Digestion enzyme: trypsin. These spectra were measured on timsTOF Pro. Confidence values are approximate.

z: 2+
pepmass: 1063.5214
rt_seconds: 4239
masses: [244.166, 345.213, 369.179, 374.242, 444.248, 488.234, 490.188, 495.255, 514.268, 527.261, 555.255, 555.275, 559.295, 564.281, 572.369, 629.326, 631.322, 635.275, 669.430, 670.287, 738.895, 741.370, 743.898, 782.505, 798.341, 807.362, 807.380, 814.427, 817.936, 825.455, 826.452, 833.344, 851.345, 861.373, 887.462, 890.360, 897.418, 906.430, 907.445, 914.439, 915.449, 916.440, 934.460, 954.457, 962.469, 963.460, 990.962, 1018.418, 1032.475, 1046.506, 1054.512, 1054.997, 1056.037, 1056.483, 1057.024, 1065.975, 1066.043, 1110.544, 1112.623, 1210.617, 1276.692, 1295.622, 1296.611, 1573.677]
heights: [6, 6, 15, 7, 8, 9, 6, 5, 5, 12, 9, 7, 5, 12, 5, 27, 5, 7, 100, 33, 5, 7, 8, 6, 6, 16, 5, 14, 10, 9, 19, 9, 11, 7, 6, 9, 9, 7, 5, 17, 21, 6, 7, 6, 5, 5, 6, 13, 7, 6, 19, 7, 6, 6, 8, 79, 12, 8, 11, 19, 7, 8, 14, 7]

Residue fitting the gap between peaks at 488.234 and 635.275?
gap=147.041; residue=methionine (M) with oxidation; residue mass=147.035

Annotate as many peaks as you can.
m/z 669.430: y6
m/z 1054.512: precursor-H2O++
m/z 851.345: b8
m/z 1112.623: y10
m/z 833.344: b8-H2O
m/z 488.234: b5
m/z 635.275: b6
m/z 1054.997: precursor-NH3++
m/z 374.242: y3
m/z 782.505: y7
m/z 962.469: y17++
m/z 572.369: y5

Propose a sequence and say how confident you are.
TTGLDM(+15.99)SEYNSEIPVVNLK (prob. 99%)
Probably co-isolated: APEAWDYGQGFVNEEM(+15.99)IR, 2+, precursor 1064.47. Ions: b4 369.179, b5 555.255, y4 564.281, y6 807.362, b8 890.360, y7 906.430, b9 1018.418